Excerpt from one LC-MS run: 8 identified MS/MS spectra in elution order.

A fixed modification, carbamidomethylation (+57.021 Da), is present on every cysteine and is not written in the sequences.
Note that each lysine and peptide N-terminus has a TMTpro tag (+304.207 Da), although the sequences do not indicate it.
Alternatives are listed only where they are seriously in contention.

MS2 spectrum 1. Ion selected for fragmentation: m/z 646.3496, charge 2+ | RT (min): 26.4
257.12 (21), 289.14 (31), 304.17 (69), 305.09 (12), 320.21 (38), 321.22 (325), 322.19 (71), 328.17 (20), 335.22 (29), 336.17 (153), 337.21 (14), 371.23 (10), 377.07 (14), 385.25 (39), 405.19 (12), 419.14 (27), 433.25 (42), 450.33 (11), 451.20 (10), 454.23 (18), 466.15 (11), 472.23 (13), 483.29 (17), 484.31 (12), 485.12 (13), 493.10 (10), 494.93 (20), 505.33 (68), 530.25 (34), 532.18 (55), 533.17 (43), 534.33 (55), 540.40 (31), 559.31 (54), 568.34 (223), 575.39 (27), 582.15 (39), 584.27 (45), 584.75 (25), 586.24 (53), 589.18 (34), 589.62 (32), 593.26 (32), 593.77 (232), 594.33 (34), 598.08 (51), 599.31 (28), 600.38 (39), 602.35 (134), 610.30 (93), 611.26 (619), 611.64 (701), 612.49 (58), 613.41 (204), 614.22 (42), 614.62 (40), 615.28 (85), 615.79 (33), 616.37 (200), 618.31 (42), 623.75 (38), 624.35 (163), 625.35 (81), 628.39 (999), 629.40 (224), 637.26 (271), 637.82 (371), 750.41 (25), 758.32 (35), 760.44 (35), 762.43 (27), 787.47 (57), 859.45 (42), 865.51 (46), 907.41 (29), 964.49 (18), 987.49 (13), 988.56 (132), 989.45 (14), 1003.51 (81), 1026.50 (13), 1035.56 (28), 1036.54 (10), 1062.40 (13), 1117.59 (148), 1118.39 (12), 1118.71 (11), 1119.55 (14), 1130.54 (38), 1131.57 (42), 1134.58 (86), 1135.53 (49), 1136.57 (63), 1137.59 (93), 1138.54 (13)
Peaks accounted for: 304.17 y2; 433.25 y3; 530.25 y4; 787.47 y6; 505.33 b2; 762.43 b4; 859.45 b5; 988.56 b6; 1117.59 b7; 637.82 parent-H2O²⁺; 989.45 b6 13C; 1118.39 b7 13C
Best match: AETRPEER (0.90)

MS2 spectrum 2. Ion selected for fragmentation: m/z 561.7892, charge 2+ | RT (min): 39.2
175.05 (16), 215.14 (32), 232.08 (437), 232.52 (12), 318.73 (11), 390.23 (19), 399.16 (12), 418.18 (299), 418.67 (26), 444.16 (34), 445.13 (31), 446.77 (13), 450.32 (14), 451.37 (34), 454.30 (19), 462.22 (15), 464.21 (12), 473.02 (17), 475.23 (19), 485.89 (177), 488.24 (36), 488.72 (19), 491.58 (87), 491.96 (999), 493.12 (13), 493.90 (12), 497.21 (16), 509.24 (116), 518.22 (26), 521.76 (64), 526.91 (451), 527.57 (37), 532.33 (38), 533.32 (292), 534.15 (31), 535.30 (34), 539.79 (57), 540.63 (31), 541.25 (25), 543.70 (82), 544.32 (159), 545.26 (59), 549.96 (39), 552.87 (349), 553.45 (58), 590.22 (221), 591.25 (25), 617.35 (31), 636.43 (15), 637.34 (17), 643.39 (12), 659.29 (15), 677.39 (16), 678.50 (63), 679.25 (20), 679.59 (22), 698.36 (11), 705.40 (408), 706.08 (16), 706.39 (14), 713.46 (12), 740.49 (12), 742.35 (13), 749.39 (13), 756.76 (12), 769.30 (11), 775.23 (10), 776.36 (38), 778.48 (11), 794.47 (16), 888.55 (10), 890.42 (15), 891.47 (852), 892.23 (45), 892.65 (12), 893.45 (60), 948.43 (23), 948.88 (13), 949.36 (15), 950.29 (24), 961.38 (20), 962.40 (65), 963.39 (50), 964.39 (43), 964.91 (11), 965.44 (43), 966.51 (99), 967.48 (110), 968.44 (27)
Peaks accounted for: 232.08 y2; 418.18 y4; 590.22 y6; 533.32 b2; 776.36 b5; 891.47 b6; 948.43 b7; 215.14 y2-NH3; 705.40 b4 or y7; 552.87 parent-H2O²⁺; 534.15 b2 13C; 591.25 y6 13C
Best match: IDGDADGR (0.99)

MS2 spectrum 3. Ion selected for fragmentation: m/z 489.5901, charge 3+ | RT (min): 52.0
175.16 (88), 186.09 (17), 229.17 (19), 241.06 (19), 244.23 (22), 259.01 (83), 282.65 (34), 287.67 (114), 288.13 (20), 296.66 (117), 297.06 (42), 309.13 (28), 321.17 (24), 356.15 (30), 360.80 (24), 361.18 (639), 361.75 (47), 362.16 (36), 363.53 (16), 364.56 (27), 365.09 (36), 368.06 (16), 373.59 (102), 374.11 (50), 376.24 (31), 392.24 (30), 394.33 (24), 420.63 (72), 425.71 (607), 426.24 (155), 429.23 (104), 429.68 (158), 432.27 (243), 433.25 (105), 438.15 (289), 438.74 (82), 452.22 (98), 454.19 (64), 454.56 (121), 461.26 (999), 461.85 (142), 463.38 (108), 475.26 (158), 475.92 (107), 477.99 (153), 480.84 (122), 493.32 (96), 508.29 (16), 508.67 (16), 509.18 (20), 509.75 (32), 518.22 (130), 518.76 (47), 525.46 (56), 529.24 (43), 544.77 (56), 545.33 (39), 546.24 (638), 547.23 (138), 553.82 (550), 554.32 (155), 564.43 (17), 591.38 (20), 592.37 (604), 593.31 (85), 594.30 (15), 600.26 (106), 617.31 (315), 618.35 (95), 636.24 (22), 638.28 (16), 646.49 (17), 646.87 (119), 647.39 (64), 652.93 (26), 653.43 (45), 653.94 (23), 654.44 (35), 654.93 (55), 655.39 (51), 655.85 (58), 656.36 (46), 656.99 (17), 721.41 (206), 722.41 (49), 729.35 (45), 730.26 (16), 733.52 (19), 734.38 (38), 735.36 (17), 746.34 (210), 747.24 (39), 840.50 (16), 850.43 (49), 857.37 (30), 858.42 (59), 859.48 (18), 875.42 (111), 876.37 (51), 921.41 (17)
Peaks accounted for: 175.16 y1; 361.18 y2; 432.27 y3; 546.24 y4; 617.31 y5; 309.13 y5²⁺; 746.34 y6; 373.59 y6²⁺; 875.42 y7; 438.15 y7²⁺; 392.24 b1; 493.32 b2; 592.37 b3; 721.41 b4; 850.43 b5; 425.71 b5²⁺; 461.26 b6²⁺; 518.22 b7²⁺; 553.82 b8²⁺; 646.87 b9²⁺; 600.26 y5-NH3; 429.23 y7-H2O²⁺; 475.26 b2-H2O; 452.22 b6-H2O²⁺; 547.23 y4 13C; 593.31 b3 13C; 618.35 y5 13C; 722.41 b4 13C; 747.24 y6 13C; 876.37 y7 13C
Best match: STVEEANAWR (0.99)

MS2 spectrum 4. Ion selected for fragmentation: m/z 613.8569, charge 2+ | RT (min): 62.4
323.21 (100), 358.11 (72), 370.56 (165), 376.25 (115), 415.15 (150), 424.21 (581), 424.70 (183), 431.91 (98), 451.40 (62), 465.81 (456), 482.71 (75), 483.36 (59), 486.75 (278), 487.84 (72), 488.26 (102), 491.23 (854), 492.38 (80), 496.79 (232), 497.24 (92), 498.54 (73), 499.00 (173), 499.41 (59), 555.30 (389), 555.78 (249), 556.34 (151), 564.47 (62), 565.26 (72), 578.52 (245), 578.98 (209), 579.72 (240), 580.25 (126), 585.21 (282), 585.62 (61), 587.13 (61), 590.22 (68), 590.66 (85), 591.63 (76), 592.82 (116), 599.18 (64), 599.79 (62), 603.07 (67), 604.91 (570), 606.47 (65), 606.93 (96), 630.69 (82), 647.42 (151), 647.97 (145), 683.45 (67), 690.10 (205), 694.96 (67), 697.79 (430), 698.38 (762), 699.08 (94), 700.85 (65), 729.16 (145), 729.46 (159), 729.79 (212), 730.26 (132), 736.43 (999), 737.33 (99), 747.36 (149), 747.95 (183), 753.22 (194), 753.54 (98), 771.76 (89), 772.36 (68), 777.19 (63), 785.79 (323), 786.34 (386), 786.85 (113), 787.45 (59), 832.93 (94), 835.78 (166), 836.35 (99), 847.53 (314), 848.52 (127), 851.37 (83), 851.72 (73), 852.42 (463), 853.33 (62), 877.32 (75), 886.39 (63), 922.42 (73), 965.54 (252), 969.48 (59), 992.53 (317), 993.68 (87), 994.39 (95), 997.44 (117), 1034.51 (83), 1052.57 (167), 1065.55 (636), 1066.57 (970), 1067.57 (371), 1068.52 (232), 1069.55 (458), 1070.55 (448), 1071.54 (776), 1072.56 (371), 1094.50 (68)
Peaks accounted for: 736.43 y6; 851.37 y7; 376.25 b1; 491.23 b2; 590.22 b3; 753.22 b4; 852.42 b5; 965.54 b6; 1052.57 b7; 358.11 y3-NH3; 1034.51 b7-H2O; 604.91 parent-H2O²⁺; 492.38 b2 13C; 737.33 y6 13C; 853.33 b5 13C
Best match: ADVYVLSR (0.90)

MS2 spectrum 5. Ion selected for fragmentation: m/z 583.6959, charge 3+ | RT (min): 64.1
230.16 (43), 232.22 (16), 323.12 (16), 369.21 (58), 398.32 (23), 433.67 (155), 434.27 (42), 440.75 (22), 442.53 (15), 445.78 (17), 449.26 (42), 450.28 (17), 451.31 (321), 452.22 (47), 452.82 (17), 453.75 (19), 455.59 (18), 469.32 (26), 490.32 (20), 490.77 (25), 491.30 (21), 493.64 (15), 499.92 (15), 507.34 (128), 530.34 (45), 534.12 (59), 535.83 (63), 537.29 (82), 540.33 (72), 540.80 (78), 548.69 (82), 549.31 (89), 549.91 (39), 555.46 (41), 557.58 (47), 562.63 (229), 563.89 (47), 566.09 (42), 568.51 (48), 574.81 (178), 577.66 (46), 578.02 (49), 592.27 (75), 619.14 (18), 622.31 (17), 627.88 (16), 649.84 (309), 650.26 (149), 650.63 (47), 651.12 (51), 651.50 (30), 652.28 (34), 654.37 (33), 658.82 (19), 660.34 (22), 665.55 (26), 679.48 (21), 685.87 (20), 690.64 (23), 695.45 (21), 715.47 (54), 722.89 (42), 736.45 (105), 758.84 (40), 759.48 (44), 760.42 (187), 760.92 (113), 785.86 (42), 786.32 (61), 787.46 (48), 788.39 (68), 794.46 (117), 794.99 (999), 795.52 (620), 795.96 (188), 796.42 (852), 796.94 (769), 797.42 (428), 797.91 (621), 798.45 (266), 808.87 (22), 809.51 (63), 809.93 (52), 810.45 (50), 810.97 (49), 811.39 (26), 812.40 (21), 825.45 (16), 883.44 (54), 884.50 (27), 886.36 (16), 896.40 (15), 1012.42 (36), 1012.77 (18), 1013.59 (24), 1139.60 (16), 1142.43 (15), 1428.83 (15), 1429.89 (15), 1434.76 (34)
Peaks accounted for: 451.31 y1; 679.48 y3; 736.45 y4; 883.44 y5; 1012.42 y6; 535.83 b4²⁺; 649.84 b6²⁺; 549.31 y2-NH3; 452.22 y1 13C; 884.50 y5 13C
Best match: KEFGLDK (0.90)

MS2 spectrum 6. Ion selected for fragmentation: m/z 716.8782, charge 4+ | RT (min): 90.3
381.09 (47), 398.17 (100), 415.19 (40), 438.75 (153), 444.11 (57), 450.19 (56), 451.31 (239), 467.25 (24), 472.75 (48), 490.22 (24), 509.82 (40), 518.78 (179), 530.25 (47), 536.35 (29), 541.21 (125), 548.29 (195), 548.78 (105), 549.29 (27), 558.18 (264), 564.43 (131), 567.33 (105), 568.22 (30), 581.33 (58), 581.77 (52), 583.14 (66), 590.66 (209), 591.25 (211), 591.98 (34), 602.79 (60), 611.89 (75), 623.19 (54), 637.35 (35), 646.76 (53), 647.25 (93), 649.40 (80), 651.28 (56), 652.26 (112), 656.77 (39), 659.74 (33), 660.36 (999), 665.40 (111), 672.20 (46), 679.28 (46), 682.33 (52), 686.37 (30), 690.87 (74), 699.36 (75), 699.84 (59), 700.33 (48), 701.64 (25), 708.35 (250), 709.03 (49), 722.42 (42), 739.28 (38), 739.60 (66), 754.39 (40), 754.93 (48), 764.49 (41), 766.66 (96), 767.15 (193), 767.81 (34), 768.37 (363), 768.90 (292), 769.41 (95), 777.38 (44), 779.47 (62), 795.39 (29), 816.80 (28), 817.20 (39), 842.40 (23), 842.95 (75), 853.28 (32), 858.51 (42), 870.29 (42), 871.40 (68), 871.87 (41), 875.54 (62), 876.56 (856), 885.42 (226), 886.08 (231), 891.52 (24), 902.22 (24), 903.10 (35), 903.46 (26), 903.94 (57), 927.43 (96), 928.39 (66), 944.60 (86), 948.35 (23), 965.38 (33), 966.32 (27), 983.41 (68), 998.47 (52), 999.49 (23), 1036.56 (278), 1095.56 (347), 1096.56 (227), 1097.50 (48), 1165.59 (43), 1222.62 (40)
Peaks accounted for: 536.35 y4; 649.40 y5; 764.49 y6; 927.43 y7; 998.47 y8; 1095.56 y9; 548.29 y9²⁺; 665.40 y11²⁺; 567.33 b2; 795.39 b4; 591.25 b7²⁺; 768.37 b11²⁺; 885.42 b13²⁺; 876.56 b13-H2O²⁺; 568.22 b2 13C; 928.39 y7 13C; 999.49 y8 13C; 1096.56 y9 13C
Best match: FDVERDDIAGLPHPAYDLITFR (0.99)

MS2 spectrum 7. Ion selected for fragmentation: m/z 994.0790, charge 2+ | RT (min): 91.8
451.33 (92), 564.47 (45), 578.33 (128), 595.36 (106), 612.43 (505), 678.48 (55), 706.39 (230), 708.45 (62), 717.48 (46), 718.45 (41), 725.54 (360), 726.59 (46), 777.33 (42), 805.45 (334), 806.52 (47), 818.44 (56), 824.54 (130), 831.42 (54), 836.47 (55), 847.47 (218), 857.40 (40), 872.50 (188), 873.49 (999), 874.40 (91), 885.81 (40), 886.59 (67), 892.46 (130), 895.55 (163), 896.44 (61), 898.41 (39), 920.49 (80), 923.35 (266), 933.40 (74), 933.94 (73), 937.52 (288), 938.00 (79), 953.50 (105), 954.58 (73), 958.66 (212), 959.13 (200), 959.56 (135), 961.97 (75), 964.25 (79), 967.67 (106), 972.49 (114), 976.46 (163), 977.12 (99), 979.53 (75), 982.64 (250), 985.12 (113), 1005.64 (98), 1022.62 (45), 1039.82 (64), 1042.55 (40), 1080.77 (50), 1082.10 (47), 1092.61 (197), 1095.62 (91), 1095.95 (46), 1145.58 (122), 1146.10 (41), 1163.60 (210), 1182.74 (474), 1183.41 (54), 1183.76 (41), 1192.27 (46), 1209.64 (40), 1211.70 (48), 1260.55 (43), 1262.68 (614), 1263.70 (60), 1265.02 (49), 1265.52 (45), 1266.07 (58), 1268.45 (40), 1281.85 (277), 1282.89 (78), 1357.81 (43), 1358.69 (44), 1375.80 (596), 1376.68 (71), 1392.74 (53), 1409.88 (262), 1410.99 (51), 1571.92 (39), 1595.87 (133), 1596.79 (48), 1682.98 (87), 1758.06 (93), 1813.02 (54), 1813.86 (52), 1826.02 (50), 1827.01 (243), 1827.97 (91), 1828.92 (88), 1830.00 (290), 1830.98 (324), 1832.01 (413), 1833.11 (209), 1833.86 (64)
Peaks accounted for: 612.43 y5; 725.54 y6; 824.54 y7; 895.55 y8; 982.64 y9; 1095.62 y10; 1182.74 y11; 1281.85 y12; 1409.88 y13; 1595.87 y15; 578.33 b3; 706.39 b4; 805.45 b5; 892.46 b6; 1005.64 b7; 1092.61 b8; 1163.60 b9; 1262.68 b10; 1375.80 b11; 1571.92 b13; 1813.02 b15; 595.36 y5-NH3; 708.45 y6-NH3; 1145.58 b9-H2O; 1357.81 b11-H2O; 1358.69 b11-NH3; 678.48 a4; 985.12 parent-H2O²⁺; 726.59 y6 13C; 896.44 y8 13C; 1282.89 y12 13C; 1376.68 b11 13C; 1410.99 y13 13C; 1596.79 y15 13C; 1813.86 b15 13C
Best match: SGEQVSLSAVLPVLQR (0.99)

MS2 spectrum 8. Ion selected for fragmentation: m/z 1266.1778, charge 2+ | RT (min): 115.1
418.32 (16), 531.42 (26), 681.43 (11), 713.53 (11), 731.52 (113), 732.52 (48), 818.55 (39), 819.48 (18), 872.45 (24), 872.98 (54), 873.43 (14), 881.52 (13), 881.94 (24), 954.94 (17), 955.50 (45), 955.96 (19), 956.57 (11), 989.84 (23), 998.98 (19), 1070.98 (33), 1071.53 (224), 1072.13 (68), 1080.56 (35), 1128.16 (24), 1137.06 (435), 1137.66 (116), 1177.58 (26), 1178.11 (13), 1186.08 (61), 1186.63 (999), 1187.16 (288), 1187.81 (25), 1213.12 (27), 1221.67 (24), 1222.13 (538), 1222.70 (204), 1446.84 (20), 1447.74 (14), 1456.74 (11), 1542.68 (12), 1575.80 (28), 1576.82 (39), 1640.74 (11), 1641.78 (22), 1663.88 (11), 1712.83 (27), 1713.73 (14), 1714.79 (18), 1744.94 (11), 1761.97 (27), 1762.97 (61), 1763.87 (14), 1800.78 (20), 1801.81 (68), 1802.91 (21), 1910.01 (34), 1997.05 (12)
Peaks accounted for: 1800.78 y17; 418.32 b1; 531.42 b2; 731.52 b4; 818.55 b5; 1446.84 b11; 1575.80 b12; 1761.97 b14; 713.53 b4-H2O; 732.52 b4 13C; 819.48 b5 13C; 1447.74 b11 13C
Best match: LLTVSPSDESLESVFSYLVAA (0.90)

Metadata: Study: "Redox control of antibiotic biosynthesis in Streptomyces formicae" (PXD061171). The biological source of the sample is Streptomyces formicae. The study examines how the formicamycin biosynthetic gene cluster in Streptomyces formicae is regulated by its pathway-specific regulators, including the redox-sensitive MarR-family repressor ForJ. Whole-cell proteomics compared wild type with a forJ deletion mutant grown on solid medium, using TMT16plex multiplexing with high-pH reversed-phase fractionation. Conditions of this sample: material: whole-cell biomass; medium: SFM agar; time: 5 days growth. The sample was digested using trypsin. Spectra were acquired by CID fragmentation; the instrument was Orbitrap Eclipse. Expect fragment mass errors of up to 0.5 m/z.